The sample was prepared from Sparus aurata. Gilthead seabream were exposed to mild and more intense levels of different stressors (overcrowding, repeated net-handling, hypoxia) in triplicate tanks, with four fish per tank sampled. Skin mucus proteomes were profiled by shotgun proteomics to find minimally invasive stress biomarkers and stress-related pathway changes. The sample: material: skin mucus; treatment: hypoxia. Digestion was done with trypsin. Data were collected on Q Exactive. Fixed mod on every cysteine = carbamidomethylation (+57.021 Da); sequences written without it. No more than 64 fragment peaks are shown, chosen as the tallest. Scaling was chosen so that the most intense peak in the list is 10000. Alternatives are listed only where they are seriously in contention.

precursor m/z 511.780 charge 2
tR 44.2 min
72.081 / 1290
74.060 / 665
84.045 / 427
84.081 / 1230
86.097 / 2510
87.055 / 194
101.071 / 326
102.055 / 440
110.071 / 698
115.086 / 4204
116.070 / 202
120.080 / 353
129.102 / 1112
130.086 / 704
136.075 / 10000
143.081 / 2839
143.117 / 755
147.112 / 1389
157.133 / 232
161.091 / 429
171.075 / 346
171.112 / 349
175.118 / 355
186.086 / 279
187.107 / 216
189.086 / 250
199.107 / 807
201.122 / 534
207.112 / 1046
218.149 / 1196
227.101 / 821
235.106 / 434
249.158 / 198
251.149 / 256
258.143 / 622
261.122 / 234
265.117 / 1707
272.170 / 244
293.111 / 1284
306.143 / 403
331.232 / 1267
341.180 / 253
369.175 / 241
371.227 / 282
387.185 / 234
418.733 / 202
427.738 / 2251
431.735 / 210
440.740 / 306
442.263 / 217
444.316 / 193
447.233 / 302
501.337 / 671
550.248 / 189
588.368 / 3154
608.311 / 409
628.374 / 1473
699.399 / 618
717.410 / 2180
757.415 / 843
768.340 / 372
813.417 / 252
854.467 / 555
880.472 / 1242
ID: AAYESGILAK
ID confidence: 0.99
Alternatives: none close
Theoretical neutral mass: 1021.5444 Da; Intensity explained: 73%; Backbone bonds with an ion: 8 of 9; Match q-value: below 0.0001; Source protein: acetyl-CoA C-acetyltransferase (ACAT1, A0A671W9A2); Location: 218-227; Species: Sparus aurata; Precursor neutral mass: 1021.545 Da
Interpreted peaks: 84.045 = immonium E-H2O; 84.081 = immonium K-NH3; 86.097 = immonium L/I; 102.055 = immonium E; 115.086 = a2; 129.102 = y1-H2O; 130.086 = y1-NH3; 136.075 = immonium Y; 143.081 = b2; 143.117 = int(GI-CO); 147.112 = y1; 171.112 = int(GI); 201.122 = y2-NH3; 207.112 = int(AY-CO); 218.149 = y2; 235.106 = int(AY); 258.143 = int(SGI); 265.117 = int(YE-CO); 293.111 = int(YE); 306.143 = b3; 331.232 = y3; 371.227 = int(SGIL); 387.185 = int(ESGI); 431.735 = y8-H2O^2; 440.740 = y8^2; 444.316 = y4; 501.337 = y5; 588.368 = y6; 699.399 = y7-H2O; 717.410 = y7; 880.472 = y8